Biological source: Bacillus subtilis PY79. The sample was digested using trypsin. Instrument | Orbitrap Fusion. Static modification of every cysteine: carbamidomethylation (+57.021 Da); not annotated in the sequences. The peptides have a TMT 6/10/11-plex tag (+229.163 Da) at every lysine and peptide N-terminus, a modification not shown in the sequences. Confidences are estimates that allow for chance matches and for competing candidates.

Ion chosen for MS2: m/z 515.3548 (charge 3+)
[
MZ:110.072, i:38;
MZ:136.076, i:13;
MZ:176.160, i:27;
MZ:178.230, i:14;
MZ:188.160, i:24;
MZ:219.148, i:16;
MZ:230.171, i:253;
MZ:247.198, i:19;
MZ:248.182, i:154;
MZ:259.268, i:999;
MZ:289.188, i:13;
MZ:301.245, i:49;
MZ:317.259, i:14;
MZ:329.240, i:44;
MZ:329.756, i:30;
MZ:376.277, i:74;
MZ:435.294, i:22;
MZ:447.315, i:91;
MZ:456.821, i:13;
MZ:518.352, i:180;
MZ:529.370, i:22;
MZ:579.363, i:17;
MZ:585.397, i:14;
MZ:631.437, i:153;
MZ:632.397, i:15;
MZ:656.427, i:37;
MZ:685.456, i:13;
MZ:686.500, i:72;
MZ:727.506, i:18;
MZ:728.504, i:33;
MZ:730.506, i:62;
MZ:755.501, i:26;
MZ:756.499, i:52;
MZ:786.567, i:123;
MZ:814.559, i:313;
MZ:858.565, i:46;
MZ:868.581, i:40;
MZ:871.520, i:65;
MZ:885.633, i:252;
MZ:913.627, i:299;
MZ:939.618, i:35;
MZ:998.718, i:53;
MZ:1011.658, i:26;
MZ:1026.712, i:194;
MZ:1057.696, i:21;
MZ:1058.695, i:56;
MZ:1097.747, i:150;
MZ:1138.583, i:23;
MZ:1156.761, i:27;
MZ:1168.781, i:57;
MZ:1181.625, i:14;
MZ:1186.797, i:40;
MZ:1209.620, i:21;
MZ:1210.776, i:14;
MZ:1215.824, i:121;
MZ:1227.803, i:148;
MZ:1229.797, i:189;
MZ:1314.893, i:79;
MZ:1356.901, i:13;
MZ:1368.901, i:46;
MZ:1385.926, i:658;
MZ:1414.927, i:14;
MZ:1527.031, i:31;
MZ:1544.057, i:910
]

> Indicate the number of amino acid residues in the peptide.
It has 8 residues.

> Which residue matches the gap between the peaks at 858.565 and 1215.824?
Difference 357.259, in line with lysine (K) with a TMT 6/10/11-plex tag (residue mass 357.258).

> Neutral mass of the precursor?
1543.043 Da = 3 × (m/z − 1.00728).

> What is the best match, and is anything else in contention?
VKQVIAAK
Reliability: 0.99
Close rivals: none

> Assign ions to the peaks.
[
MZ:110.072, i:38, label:unassigned;
MZ:136.076, i:13, label:unassigned;
MZ:176.160, i:27, label:unassigned;
MZ:178.230, i:14, label:unassigned;
MZ:188.160, i:24, label:unassigned;
MZ:219.148, i:16, label:unassigned;
MZ:230.171, i:253, label:whole tag;
MZ:247.198, i:19, label:unassigned;
MZ:248.182, i:154, label:unassigned;
MZ:259.268, i:999, label:unassigned;
MZ:289.188, i:13, label:unassigned;
MZ:301.245, i:49, label:a1;
MZ:317.259, i:14, label:unassigned;
MZ:329.240, i:44, label:b1;
MZ:329.756, i:30, label:unassigned;
MZ:376.277, i:74, label:y1;
MZ:435.294, i:22, label:unassigned;
MZ:447.315, i:91, label:y2;
MZ:456.821, i:13, label:unassigned;
MZ:518.352, i:180, label:y3;
MZ:529.370, i:22, label:unassigned;
MZ:579.363, i:17, label:unassigned;
MZ:585.397, i:14, label:internal-KQV;
MZ:631.437, i:153, label:y4;
MZ:632.397, i:15, label:unassigned;
MZ:656.427, i:37, label:unassigned;
MZ:685.456, i:13, label:unassigned;
MZ:686.500, i:72, label:b2;
MZ:727.506, i:18, label:unassigned;
MZ:728.504, i:33, label:unassigned;
MZ:730.506, i:62, label:y5;
MZ:755.501, i:26, label:unassigned;
MZ:756.499, i:52, label:unassigned;
MZ:786.567, i:123, label:a3;
MZ:814.559, i:313, label:b3;
MZ:858.565, i:46, label:y6;
MZ:868.581, i:40, label:unassigned;
MZ:871.520, i:65, label:unassigned;
MZ:885.633, i:252, label:a4;
MZ:913.627, i:299, label:b4;
MZ:939.618, i:35, label:unassigned;
MZ:998.718, i:53, label:a5;
MZ:1011.658, i:26, label:unassigned;
MZ:1026.712, i:194, label:b5;
MZ:1057.696, i:21, label:unassigned;
MZ:1058.695, i:56, label:unassigned;
MZ:1097.747, i:150, label:b6;
MZ:1138.583, i:23, label:unassigned;
MZ:1156.761, i:27, label:unassigned;
MZ:1168.781, i:57, label:b7;
MZ:1181.625, i:14, label:unassigned;
MZ:1186.797, i:40, label:unassigned;
MZ:1209.620, i:21, label:unassigned;
MZ:1210.776, i:14, label:unassigned;
MZ:1215.824, i:121, label:y7;
MZ:1227.803, i:148, label:unassigned;
MZ:1229.797, i:189, label:unassigned;
MZ:1314.893, i:79, label:unassigned;
MZ:1356.901, i:13, label:unassigned;
MZ:1368.901, i:46, label:unassigned;
MZ:1385.926, i:658, label:unassigned;
MZ:1414.927, i:14, label:unassigned;
MZ:1527.031, i:31, label:unassigned;
MZ:1544.057, i:910, label:precursor
]

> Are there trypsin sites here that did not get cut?
1 found, after K2.

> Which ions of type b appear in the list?
b1, b2, b3, b4, b5, b6 and b7.

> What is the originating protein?
Elongation factor Ts (tsf, P80700), residues 253 to 260.